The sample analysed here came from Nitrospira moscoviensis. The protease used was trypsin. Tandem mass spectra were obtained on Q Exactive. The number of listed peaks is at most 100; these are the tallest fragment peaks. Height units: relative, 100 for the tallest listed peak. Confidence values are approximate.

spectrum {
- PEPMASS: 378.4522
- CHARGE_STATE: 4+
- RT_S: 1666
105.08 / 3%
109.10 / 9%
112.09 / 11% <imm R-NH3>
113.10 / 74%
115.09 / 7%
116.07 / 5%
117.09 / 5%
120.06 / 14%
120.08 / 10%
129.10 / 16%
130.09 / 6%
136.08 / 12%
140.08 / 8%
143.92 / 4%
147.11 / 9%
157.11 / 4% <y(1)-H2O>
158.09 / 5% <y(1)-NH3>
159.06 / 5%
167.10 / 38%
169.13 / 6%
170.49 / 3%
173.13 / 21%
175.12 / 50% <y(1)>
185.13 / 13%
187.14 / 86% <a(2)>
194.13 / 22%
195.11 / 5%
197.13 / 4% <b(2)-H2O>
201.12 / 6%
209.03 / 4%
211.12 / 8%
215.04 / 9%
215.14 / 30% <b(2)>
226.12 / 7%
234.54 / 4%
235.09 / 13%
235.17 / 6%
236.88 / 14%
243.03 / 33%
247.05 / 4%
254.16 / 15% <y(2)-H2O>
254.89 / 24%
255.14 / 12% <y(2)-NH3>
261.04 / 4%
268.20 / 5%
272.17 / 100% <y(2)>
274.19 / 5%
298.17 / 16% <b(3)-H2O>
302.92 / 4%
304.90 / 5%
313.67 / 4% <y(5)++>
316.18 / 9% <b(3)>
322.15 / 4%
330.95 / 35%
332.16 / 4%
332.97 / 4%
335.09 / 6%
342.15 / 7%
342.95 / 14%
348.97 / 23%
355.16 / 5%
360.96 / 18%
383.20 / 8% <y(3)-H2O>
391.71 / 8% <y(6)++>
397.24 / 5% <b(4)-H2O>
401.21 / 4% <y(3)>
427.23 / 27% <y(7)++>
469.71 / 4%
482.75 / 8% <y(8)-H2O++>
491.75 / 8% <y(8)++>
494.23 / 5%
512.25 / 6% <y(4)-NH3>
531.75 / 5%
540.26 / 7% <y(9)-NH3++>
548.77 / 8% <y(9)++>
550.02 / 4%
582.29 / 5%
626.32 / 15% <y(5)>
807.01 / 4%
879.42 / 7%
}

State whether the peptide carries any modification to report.
Modifications to report: none.

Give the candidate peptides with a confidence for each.
TLTVNEARPQEPR
ID confidence: confident, 99%
Other candidates: n/a

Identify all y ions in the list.
y1, y2, y3, y5, y6, y7, y8 and y9.

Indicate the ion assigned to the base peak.
m/z 272.17 is due to y(2), that is, the last 2 residues (PR), charge 1+.

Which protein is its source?
Putative RNA-binding protein RbpF (rbpF, A0A0K2GHG7), residues 73 to 85; number of other genes with the same peptide: 1.

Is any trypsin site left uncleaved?
Missed sites: 0.